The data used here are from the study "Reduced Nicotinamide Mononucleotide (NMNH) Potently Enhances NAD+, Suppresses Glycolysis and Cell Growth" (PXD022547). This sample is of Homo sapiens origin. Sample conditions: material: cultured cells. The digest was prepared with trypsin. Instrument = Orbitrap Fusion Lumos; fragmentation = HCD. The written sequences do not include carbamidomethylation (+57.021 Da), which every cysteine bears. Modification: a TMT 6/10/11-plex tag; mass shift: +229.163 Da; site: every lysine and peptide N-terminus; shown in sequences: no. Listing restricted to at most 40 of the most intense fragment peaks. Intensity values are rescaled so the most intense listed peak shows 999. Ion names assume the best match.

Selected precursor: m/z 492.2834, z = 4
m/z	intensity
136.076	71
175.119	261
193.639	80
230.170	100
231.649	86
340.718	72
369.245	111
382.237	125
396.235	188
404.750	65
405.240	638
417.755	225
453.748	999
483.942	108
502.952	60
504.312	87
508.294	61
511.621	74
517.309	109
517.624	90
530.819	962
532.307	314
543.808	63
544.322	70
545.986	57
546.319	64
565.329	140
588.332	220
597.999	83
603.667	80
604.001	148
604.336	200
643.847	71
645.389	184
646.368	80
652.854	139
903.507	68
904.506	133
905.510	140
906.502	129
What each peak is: imm. Y = 136.076, b1(2+) = 193.639, tag ion = 230.170, b4(2+) = 396.235, b2-NH3 = 532.307, y8(2+) = 588.332, y9-H2O(2+) = 643.847, b3-NH3 = 645.389, y9(2+) = 652.854
Rank 1: RYLESLGEEQRK, high
Chemical formula: C80[13C]8H146N22[15N]2O26; Monoisotopic mass: 1965.1049 Da; Mass error: -0.2 ppm; Share of listed intensity explained: 20%; Protein: Nucleobindin-1 (NUCB1, Q02818); Position in protein: 189-200; Protein's organism: Homo sapiens; Precursor neutral mass: 1965.104 Da; Order not fixed by the main ion series: Y2-L3, S5-K12